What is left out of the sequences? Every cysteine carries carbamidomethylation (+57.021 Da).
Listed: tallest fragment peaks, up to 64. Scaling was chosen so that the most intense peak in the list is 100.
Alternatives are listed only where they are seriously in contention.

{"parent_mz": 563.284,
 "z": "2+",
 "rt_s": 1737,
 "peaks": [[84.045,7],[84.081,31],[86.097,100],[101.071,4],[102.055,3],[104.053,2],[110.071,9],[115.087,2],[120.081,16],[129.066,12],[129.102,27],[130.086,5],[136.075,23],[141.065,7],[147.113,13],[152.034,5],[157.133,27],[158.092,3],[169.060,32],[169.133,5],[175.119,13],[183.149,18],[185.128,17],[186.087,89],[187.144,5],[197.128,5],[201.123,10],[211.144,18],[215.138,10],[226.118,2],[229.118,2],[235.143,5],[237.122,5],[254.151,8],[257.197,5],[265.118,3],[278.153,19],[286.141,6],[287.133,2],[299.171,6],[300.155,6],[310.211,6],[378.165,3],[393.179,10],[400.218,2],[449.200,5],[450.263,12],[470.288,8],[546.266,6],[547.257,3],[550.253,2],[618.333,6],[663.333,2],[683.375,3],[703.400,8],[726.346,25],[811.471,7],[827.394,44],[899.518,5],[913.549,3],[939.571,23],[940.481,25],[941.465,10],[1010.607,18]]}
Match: GQITYGLDMK
Probability: 0.99
Modified residues: none | Monoisotopic mass: 1124.5536 Da | Intensity explained: 63% | Backbone bonds with an ion: 6 of 9 | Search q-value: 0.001 | Measured neutral mass: 1124.553 Da | Residues whose order the peaks leave open: G1-Q2, Y5-L7
Ion assignments:
ion	m/z
L/I immonium	86.097
b2	186.087
y7	827.394
b2-NH3	169.060
K-NH3 immonium	84.081
y1-H2O	129.102
y8	940.481
y6	726.346
Y immonium	136.075
y2	278.153
y1	147.113
y3	393.179
int. LD-CO	201.123
int. IT	215.138
Q-NH3 immonium	84.045
b3	299.171
int. GLD	286.141
y1-NH3	130.086
int. TY-CO	237.122
int. IT-H2O	197.128
int. YGLD	449.200
int. IT-CO	187.144
Q immonium	101.071
a2	158.092
int. TY	265.118
M immonium	104.053
b4	400.218
int. LD	229.118

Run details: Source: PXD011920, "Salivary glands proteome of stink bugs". Experimental condition: material: salivary glands (mature females); extract: soluble protein, trypsin digest. The protein sample was treated with trypsin for digestion. Recorded on Q Exactive Plus.